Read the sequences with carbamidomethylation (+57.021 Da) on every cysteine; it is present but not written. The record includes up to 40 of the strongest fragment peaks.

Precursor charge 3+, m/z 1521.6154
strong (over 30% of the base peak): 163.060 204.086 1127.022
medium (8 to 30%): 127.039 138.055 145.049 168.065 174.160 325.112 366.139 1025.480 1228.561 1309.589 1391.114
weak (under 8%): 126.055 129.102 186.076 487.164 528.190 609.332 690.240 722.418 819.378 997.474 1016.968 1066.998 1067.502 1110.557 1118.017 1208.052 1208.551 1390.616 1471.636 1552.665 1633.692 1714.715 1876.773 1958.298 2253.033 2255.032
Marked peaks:
138.06 → HexNAc fragment oxonium
168.07 → HexNAc-2H2O oxonium
186.08 → HexNAc-H2O oxonium
204.09 → HexNAc oxonium
366.14 → HexHexNAc oxonium
528.19 → Hex2HexNAc oxonium
609.33 → y5
722.42 → y6
819.38 → Y2+++
997.47 → y8
1025.48 → Y0++
1110.56 → y9
1127.02 → Y1++
1228.56 → Y2++
1309.59 → Y3++
1390.62 → Y4++
1391.11 → Y4++ M+1
1471.64 → Y5++
2253.03 → Y1
Interpretation: GSNHSDQTIICDLSFVTR with an N-glycan of about 2513 Da, composition not settled, highly likely
Precursor neutral mass: 4561.824 Da

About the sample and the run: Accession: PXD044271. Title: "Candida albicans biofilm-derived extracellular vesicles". Sampled organism(s): Candida albicans. Sample details: strain: SC5314; material: biofilm-derived extracellular vesicles; medium: RPMI 1640 with HEPES; time: 48 h biofilm growth. Proteins were subjected to digestion with trypsin. Acquisition instrument: Q Exactive HF.